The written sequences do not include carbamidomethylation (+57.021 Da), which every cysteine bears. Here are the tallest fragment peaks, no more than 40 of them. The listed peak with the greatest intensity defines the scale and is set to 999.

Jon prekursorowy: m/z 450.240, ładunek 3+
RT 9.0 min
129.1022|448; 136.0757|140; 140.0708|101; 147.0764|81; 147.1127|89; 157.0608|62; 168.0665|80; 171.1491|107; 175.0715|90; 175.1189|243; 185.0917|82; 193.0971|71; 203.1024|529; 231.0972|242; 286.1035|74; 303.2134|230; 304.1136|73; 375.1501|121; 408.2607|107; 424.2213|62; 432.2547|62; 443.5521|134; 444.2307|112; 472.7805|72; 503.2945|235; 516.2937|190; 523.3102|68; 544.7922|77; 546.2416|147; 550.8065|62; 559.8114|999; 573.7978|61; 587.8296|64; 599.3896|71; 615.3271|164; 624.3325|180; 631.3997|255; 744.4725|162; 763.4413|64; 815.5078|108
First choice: TESSEALKAEKR, 99%
Modifications: none; Formula: C55H97N17O22; Matched intensity: 65%; Bond coverage: 10 of 11; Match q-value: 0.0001; Protein match: Microtubule-associated protein 1A (Map1a, Q9QYR6); Residues: 382-393; Species: Mus musculus; Precursor neutral mass: 1347.698 Da
Peaks accounted for: 147.0764: int(SS-CO), 157.0608: int(SS-H2O), 175.0715: int(SS), 175.1189: y1, 203.1024: a2, 231.0972: b2, 286.1035: int(ESS-H2O), 303.2134: y2, 304.1136: int(ESS), 375.1501: int(SSEA), 408.2607: y7(2+), 432.2547: y3, 472.7805: y8(2+), 503.2945: y4, 516.2937: y9(2+), 550.8065: y10-H2O(2+), 559.8114: y10(2+), 615.3271: y11-H2O(2+), 624.3325: y11(2+), 744.4725: y6, 815.5078: y7

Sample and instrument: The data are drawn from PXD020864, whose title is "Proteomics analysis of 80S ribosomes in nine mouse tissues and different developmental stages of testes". Material from Mus musculus was analysed. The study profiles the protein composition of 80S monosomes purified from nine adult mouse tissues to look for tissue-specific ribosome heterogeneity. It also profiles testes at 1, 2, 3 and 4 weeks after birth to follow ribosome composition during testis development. 80S monosomes isolated; proteins extracted in urea buffer, trypsin digested, desalted on tC18 Sep-Pak; nanoLC (Easy-nLC 1200, PepMap C18 trap and 25 cm analytical column) coupled to Orbitrap Fusion Lumos. Sample conditions: material: brain; time: adult; extract: 80S ribosome (monosome) proteins. Protease: trypsin. Mass spectrometer: Orbitrap Fusion Lumos. Fragmentation method: HCD.